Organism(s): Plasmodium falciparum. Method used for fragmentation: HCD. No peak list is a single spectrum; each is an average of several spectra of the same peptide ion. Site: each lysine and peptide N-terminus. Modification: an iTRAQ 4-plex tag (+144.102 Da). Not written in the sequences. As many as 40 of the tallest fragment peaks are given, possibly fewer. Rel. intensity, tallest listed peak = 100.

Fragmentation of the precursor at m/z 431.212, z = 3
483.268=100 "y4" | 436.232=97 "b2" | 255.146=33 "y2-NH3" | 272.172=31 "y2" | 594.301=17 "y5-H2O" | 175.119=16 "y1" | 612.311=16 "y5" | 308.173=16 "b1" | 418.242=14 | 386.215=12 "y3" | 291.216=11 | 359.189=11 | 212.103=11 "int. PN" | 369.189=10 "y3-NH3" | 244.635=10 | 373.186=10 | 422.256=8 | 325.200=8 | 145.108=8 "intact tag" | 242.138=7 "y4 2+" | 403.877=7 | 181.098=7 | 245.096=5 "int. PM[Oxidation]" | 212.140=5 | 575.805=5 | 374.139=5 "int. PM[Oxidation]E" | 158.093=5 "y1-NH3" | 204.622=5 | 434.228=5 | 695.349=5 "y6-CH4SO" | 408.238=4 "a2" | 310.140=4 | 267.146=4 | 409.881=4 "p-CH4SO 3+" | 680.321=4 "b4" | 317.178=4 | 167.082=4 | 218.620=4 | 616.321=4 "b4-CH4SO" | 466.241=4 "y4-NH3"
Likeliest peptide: YQPM[Oxidation]EPNPR (near certain, 99%)
Mods: oxidation on M4; Chemical formula: C53[13C]3H86N15[15N]O17S; Monoisotopic mass: 1290.6149 Da; Matched intensity: 77%; Backbone bonds with an ion: 7 of 8; Stretches of unproven order: P3-M4